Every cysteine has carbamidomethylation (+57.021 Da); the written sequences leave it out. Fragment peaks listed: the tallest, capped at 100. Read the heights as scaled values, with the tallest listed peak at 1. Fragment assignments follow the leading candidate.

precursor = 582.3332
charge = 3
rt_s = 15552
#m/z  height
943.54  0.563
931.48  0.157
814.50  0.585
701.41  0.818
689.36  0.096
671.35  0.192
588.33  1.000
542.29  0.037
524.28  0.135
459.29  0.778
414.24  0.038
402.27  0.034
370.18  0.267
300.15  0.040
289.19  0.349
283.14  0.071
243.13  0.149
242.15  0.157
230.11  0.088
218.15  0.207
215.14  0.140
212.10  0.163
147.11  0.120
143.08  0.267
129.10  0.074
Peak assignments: 147.11: y1, 218.15: y2, 289.19: y3, 402.27: y4, 459.29: y5, 588.33: y6, 701.41: y7, 814.50: y8, 943.54: y9, 143.08: b2, 230.11: b3, 414.24: b5, 542.29: b7, 689.36: b8, 931.48: b10, 129.10: y1-18, 212.10: b3-18, 283.14: b4-18, 524.28: b7-18, 671.35: b8-18, 215.14: internal-IE-28, 242.15: internal-ALG, 243.13: internal-IE, 300.15: internal-IEG
Best match: AASALGAFIELIEGLAAK
P(correct): 99%
Chemical formula: C80H133N19O24
Calculated monoisotopic mass: 1743.9771 Da
Share of listed intensity explained: 96%
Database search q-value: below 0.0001
Protein match: DNA helicase II (uvrD, Q88C31)
Species: Pseudomonas putida
Precursor neutral mass: 1743.978 Da
Residues whose order the peaks leave open: A4-L5, G6-A7

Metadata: The sample derives from Pseudomonas putida KT2440. Conditions of this sample: strain: PaW85 (KT2440 isogenic); material: whole cells; genotype: wild type; medium: M9 glucose + casamino acids; time: mid-log phase. Digestion enzyme: trypsin. Which instrument? LTQ Orbitrap XL.